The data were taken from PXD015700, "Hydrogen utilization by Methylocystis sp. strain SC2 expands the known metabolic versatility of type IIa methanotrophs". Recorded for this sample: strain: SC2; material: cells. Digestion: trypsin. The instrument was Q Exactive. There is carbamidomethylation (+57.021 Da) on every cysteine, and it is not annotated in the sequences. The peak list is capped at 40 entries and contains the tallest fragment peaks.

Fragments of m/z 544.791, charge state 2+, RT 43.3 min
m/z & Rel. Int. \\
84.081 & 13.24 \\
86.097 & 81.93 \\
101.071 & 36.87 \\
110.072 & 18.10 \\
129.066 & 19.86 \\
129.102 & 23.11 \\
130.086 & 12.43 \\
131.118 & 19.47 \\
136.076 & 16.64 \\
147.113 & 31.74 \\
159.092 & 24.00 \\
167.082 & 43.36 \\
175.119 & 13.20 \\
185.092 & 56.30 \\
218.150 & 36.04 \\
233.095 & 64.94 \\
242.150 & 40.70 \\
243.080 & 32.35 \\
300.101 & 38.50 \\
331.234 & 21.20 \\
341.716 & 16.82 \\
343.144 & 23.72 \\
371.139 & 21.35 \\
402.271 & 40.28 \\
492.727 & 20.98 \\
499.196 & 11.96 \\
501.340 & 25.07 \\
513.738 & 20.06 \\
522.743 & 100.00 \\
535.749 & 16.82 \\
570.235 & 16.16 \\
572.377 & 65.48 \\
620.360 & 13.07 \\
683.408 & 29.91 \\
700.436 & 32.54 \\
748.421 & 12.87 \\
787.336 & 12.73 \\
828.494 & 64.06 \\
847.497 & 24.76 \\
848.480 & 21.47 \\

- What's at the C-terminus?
  Lysine [K].

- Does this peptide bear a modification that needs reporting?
  No, none to report.

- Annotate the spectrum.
  y1 +K = 147.11, y2 +A = 218.15, y3 +L = 331.23, y4 +A = 402.27, y5 +V = 501.34, y6 +A = 572.38, y7 +Q = 700.44, y9 +GA = 828.49, y1-H2O = 129.10, y1-NH3 = 130.09, y7-NH3 = 683.41, b2-H2O = 243.08, b3-H2O = 300.10, b4-H2O = 371.14, b5-H2O = 499.20, b6-H2O = 570.24, a2 = 233.10, internal GA = 129.07, internal AVA = 242.15, K-NH3 immonium = 84.08, L/I immonium = 86.10, Q immonium = 101.07

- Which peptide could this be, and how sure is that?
  EMGAQAVALAK
Reliability: 0.99
Runners-up: none

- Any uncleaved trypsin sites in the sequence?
  No.